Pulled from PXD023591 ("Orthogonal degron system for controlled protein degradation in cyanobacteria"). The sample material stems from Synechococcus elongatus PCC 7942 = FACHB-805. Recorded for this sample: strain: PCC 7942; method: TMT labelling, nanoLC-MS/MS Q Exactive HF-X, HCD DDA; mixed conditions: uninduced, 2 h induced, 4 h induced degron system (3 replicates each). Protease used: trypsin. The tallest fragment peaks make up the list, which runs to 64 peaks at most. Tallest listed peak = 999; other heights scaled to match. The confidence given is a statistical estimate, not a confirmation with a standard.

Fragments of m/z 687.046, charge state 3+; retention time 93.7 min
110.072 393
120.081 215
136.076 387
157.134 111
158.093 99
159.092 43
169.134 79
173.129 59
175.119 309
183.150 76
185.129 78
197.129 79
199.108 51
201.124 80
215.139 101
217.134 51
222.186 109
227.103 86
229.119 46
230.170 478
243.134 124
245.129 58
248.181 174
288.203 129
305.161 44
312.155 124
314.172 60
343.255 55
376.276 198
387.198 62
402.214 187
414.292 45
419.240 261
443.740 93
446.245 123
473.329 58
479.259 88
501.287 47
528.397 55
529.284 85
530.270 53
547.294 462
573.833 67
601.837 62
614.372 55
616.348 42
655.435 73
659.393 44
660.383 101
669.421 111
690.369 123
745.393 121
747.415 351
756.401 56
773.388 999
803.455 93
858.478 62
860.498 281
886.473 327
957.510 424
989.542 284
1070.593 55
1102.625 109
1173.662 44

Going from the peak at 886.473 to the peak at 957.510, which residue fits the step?
The gap equals 71.037 and corresponds to alanine (A), which has a residue mass of 71.037.

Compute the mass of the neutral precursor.
2058.116 Da; that is (m/z − 1.00728) times 3.

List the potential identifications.
1) [TMT6plex]-SETPELAIEISLQPFR, probability 0.99

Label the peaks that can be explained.
773.388  b5
230.170  whole tag
547.294  b3
957.510  b7
747.415  y6
886.473  b6
175.119  y1
989.542  y8
860.498  y7
419.240  y3
120.081  imm F
402.214  y3-17
243.134  internal-EL
446.245  b2
745.393  a5
157.134  internal-LA-28
1102.625  y9
215.139  internal-EL-28
660.383  y5
158.093  y1-17
227.103  internal-PE
529.284  b3-18
201.124  internal-IS
185.129  internal-LA
858.478  a6
314.172  internal-ELA
173.129  internal-IS-28
245.129  internal-PF
1070.593  b8
530.270  y4-17
199.108  internal-TP
217.134  internal-PF-28
305.161  y2-17
1173.662  y10

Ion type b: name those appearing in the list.
b2, b3, b5, b6, b7 and b8.